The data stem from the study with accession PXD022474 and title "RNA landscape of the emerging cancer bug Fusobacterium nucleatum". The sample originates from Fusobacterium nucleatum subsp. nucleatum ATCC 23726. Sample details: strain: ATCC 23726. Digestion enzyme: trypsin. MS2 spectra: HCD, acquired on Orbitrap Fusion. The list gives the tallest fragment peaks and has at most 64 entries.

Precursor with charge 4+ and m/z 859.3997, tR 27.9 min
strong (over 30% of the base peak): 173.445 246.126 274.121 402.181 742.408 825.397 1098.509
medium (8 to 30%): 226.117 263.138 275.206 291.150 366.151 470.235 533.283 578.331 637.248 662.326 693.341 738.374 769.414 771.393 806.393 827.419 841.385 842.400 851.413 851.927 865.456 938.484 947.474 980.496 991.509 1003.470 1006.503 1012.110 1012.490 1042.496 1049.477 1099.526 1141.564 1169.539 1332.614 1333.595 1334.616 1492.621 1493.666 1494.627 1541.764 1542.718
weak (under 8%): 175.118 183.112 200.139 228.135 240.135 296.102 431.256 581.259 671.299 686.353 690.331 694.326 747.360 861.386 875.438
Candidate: C(+57.02)LQPDTRPGIKFDDEGIC(+57.02)YAC(+57.02)LYEEEKK - high
Mass error: +2.0 ppm | Intensity explained: 41% | Backbone bonds with an ion: 11 of 27 | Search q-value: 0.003 | Organism: Fusobacterium nucleatum | Observed mass: 3433.570 Da | Residues the ladder does not order: C1-L2, P4-I17
Interpreted peaks: 246.126 -> a2, 274.121 -> b2, 1098.509 -> y8, 402.181 -> b3, 825.397 -> y6, 1169.539 -> y9, 662.326 -> y5, 938.484 -> y7, 1332.614 -> y10, 1492.621 -> y11, 275.206 -> y2, 533.283 -> y4, 470.235 -> internal PDTR